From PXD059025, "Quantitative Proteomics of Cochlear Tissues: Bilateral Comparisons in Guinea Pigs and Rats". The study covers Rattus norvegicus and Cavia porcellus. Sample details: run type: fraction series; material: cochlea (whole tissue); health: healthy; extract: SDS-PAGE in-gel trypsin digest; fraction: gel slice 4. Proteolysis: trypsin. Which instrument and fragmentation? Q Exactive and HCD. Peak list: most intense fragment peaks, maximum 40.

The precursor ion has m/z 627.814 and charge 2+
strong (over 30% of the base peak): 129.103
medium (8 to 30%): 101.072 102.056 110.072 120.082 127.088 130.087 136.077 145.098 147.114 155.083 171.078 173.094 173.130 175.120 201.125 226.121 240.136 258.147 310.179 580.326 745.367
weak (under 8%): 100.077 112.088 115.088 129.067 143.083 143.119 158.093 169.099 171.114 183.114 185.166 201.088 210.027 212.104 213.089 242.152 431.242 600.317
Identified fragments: 175.120 [y1 +R] | 431.242 [y4 +GAQ] | 745.367 [y7 +GQE] | 310.179 [b3 +[-17.0265]-QVV] | 158.093 [y1-NH3] | 183.114 [a2] | 101.072 [imm Q] | 102.056 [imm E] | 112.088 [imm R-NH3]
Shortlist:
1. [-17.0265]-QVVAEGQEGAQR [very likely]
Modifications: cyclisation to pyroglutamate on the N-terminus
Formula: C51H83N17O20
Matched intensity: 20%
Bond coverage: 4 of 11
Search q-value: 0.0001
From protein: Periaxin (Prx, Q63425)
Location: 1066-1077
Species: Rattus norvegicus
Precursor neutral mass: 1253.613 Da